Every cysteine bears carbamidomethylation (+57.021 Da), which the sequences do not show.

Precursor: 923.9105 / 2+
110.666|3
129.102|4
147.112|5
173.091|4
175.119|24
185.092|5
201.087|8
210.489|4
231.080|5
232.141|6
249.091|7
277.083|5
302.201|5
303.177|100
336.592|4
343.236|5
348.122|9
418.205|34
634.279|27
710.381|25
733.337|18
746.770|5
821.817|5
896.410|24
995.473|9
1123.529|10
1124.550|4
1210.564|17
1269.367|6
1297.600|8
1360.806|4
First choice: AEM[+15.9949]TTSSGAVYVTDN[+0.9840]AGR (very high, 99%)
Modified residues: oxidation on M3 and deamidation on N15; Elemental formula: C74H119N21O32S; Calculated mass: 1845.8051 Da; Precursor error: +0.7 ppm; From protein: Photosynthesis system II assembly factor Ycf48/Hcf136-like domain-containing protein (PTTT1_LOCUS40653, A0A8J9SFF9); Protein's organism: Phaeodactylum tricornutum
Annotated peaks: y3 303.177, y4 418.205, y6 634.279, y8 896.410, y1 175.119, y12 1210.564, y11 1123.529, y9 995.473, b3 348.122, b2 201.087, y13 1297.600, internal M[+15.9949]T 249.091, y2 232.141, internal M[+15.9949]T-H2O 231.080, internal EM[+15.9949] 277.083, a2 173.091

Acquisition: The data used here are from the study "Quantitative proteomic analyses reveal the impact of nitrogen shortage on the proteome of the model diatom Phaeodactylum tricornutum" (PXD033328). Source species: Phaeodactylum tricornutum. Experimental condition: strain: Pt1 CCMP2561; material: cells; time: 7 days. Digestion enzyme: trypsin. Instrument: Q Exactive HF; fragmentation: HCD.